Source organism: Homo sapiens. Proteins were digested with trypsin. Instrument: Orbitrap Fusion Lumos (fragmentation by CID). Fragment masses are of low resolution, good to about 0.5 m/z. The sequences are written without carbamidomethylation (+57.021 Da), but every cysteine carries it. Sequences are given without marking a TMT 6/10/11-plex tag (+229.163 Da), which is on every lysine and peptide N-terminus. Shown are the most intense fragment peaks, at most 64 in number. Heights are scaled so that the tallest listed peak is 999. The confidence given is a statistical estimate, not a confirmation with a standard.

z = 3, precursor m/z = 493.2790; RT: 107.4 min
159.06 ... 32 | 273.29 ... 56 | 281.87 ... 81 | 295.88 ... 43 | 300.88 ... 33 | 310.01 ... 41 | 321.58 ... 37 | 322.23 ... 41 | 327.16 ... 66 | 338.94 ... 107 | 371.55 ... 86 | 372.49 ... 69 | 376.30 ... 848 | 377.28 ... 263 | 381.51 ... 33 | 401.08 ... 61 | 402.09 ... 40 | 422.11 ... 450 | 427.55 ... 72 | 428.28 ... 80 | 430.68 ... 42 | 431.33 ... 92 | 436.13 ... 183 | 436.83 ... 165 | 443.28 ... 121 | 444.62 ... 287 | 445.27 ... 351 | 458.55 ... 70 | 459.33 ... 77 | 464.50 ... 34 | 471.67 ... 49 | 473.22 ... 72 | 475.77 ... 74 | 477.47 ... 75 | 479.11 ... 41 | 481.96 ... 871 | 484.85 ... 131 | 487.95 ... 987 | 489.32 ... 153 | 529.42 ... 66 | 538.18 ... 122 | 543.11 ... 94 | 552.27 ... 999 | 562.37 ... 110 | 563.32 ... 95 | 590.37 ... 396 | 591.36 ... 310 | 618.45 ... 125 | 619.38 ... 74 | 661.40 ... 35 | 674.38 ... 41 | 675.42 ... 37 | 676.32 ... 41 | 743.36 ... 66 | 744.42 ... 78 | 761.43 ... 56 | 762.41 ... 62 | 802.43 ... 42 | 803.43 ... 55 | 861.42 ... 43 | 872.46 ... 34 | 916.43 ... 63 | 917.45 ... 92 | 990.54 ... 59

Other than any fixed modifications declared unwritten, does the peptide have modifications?
Negative.

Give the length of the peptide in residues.
Residue count: 8.

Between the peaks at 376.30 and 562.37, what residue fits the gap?
The spacing of 186.07 matches tryptophan (W), whose residue mass is 186.08.

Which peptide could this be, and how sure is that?
1) NVFPDNWK (95%)

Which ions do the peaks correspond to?
| m/z | ion |
|---|---|
| 159.06 | Imm-W |
| 281.87 | y2^2 |
| 338.94 | y3^2 |
| 376.30 | y1 |
| 377.28 | y1 isotope |
| 443.28 | b2 |
| 444.62 | y5^2 |
| 543.11 | b7-18^2 |
| 552.27 | b7^2 |
| 562.37 | y2 |
| 590.37 | b3 |
| 676.32 | y3 |
| 802.43 | b5 |
| 916.43 | b6 |

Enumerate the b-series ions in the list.
b2, b3, b5, b6 and b7.

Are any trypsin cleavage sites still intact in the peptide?
No missed sites.

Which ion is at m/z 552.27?
Peak at m/z 552.27, assigned b7^2: the first 7 residues (NVFPDNW), charge 2+.